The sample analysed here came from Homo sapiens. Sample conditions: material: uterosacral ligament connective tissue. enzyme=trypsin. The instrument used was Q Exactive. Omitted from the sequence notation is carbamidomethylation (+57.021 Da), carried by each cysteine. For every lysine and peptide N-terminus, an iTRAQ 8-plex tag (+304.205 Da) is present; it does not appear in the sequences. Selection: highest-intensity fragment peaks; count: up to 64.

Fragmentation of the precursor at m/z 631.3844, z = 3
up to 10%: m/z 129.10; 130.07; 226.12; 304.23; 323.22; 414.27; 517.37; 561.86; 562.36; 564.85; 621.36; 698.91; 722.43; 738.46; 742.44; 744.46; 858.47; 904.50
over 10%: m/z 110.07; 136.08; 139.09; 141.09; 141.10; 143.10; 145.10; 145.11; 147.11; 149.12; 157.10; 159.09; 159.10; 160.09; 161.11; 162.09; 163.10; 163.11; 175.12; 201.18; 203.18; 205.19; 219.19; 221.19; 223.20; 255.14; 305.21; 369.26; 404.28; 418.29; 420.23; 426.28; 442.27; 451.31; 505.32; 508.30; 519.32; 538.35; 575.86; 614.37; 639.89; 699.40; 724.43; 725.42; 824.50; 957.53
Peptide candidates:
1. KNWIQYK	very high, 99%
Backbone bonds with an ion: 6 of 6
Organism: Homo sapiens
Observed mass: 1891.131 Da
Ions assigned: 451.31 is y1, 614.37 is y2, 742.44 is y3, 369.26 is b1^2, 426.28 is b2^2, 519.32 is b3^2, 575.86 is b4^2, 639.89 is b5^2, 724.43 is y3-18, 136.08 is imm. Y, 159.09 is imm. W, 305.21 is intact tag